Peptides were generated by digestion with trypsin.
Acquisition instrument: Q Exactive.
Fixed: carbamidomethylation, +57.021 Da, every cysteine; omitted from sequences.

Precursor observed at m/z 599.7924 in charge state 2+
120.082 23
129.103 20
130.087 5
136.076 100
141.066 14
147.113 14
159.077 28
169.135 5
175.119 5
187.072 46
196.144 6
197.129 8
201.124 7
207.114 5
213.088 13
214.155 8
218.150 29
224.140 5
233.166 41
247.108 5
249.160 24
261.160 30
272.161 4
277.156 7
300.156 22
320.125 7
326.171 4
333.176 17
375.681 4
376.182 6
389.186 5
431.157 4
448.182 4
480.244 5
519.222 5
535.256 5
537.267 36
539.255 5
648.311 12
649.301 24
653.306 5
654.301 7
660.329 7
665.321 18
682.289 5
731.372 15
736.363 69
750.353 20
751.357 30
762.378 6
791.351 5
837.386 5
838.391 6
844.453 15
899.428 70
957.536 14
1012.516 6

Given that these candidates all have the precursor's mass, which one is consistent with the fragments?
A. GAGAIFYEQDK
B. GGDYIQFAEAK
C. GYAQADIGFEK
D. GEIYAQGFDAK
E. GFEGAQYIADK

Answer: D
A count of matched b and y ions gives 1 for A, 2 for B, 2 for C, 11 for D and 2 for E.

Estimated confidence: firm, 99%
Fragment matches:
Y immonium: 136.08
y8: 899.43
y7: 736.36
b2: 187.07
y5: 537.27
y2: 218.15
a2: 159.08
int(IY-CO): 249.16
F immonium: 120.08
b3: 300.16
y1-H2O: 129.10
y6: 665.32
y3: 333.18
y1: 147.11
y2-NH3: 201.12
int(IY): 277.16
int(GFD): 320.13
y9: 1012.52
y1-NH3: 130.09
y4: 480.24
int(QGFD): 448.18
a3: 272.16
Likely interfering peptide: QIILATSPEAR/2 at m/z 599.84, with y1 175.12, y6 660.33, y7 731.37, y8 844.45, y9 957.54